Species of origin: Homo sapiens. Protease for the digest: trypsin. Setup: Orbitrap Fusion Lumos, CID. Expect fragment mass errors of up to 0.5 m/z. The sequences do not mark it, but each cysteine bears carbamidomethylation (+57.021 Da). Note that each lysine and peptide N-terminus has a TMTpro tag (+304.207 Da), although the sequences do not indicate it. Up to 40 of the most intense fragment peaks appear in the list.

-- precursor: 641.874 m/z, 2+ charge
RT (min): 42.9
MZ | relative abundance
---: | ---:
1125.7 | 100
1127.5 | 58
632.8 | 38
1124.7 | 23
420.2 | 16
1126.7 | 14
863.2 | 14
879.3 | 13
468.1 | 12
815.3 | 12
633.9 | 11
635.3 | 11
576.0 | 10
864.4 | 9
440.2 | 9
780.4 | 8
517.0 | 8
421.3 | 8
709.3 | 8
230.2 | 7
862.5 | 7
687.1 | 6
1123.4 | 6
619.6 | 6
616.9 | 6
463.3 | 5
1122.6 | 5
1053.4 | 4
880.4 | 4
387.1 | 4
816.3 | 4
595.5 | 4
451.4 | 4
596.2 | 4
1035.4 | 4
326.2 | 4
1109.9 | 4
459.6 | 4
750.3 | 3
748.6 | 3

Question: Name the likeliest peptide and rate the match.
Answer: {"YQLAVTQR": 0.98}

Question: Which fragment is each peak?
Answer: 815.3: y(7); 468.1: b(1); 596.2: b(2); 709.3: b(3); 780.4: b(4); 879.3: b(5); 387.1: y(3)-17; 862.5: b(5)-17; 440.2: a(1); 632.8: precursor-18^2; 816.3: y(7)+i; 880.4: b(5)+i